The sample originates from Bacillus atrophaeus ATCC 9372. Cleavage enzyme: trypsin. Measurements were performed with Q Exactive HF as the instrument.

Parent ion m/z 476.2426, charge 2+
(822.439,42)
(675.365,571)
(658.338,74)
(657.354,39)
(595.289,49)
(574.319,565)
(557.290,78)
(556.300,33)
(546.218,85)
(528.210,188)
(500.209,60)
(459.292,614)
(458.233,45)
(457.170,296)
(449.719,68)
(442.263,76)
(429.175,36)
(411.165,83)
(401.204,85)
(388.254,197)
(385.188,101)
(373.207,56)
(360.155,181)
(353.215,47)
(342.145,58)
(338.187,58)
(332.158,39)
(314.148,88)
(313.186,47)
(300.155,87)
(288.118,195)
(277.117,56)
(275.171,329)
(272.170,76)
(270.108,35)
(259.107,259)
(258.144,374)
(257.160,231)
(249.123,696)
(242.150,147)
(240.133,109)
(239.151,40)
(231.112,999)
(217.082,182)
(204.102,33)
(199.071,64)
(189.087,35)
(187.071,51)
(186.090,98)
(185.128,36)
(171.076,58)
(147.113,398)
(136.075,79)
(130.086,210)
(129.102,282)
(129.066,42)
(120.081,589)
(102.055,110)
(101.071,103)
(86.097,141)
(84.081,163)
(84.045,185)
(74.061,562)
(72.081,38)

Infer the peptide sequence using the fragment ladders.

Since the precursor at m/z 476.2426 has charge 2+, its neutral mass is 950.471 Da.

The y ions, taken from the C-terminus, build up from water plus a proton (19.018):
y1 147.113: +128.095 = K
y2 275.171: +128.058 = Q
y3 388.254: +113.083 = L/I
y4 459.292: +71.038 = A
y5 574.319: +115.027 = D
y6 675.365: +101.046 = T
y7 822.439: +147.074 = F
Difference between MH+ and the last y ion: 129.04 = E

The peptide comes out as EFTDALQK, calculated mass 950.471 Da. The ladders do not distinguish L from I.

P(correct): 99%
Peak identities:
y1: 147.113
y2: 275.171
y3: 388.254
y4: 459.292
y5: 574.319
y6: 675.365
y6++: 338.187
y7: 822.439
b2: 277.117
y1-H2O: 129.102
y1-NH3: 130.086
y2-H2O: 257.160
y2-NH3: 258.144
y4-NH3: 442.263
y5-NH3: 557.290
y6-H2O: 657.354
y6-NH3: 658.338
b2-H2O: 259.107
b3-H2O: 360.155
b5-H2O: 546.218
a1: 102.055
a2: 249.123
AL internal: 185.128
DA internal: 187.071
TD-CO internal: 189.087
TD-H2O internal: 199.071
TD internal: 217.082
LQ internal: 242.150
TDA-H2O internal: 270.108
TDA internal: 288.118
DAL internal: 300.155
ALQ internal: 313.186
TDAL internal: 401.204
immonium T: 74.061
immonium E-H2O: 84.045
immonium K-NH3: 84.081
immonium L/I: 86.097
immonium Q: 101.071
immonium F: 120.081